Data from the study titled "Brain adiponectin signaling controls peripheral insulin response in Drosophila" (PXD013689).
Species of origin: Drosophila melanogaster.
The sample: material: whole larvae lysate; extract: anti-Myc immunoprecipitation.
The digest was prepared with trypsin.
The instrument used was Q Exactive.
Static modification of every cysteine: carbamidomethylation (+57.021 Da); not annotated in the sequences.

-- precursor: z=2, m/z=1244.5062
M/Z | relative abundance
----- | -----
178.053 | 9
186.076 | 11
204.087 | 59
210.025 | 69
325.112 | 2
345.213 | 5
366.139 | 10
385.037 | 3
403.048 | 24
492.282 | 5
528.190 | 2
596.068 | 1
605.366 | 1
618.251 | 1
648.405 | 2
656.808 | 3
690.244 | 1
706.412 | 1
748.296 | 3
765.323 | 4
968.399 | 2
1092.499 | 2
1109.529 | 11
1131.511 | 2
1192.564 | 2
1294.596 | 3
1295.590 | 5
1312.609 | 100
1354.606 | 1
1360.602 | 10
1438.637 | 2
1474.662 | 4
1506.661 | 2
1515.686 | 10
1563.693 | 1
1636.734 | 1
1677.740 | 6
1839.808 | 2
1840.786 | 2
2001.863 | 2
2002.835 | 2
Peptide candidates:
1. CN[+1378.4757]ETLFPTK, 90%
Mods: an N-glycan of composition HexNAc2Hex6 on N2
Molecular formula: C100H162N14O56S
Calculated mass: 2486.9980 Da
Matched intensity: 60%
Protein: Protein smoothened (smo, P91682)
Species: Drosophila melanogaster
Order taken from the database: C1-E3, P7-K9
Fragment matches: 1312.609 is Y1 | 204.087 is ox HexNAc | 186.076 is ox HexNAc-H2O | 1109.529 is Y0 | 366.139 is ox HexHexNAc | 1515.686 is Y2 | 1677.740 is Y3 | 345.213 is y3 | 492.282 is y4 | 765.323 is b6 | 656.808 is Y1++ | 748.296 is b6-NH3 | 528.190 is ox Hex2HexNAc | 1839.808 is Y4 | 706.412 is y6 | 605.366 is y5 | 618.251 is b5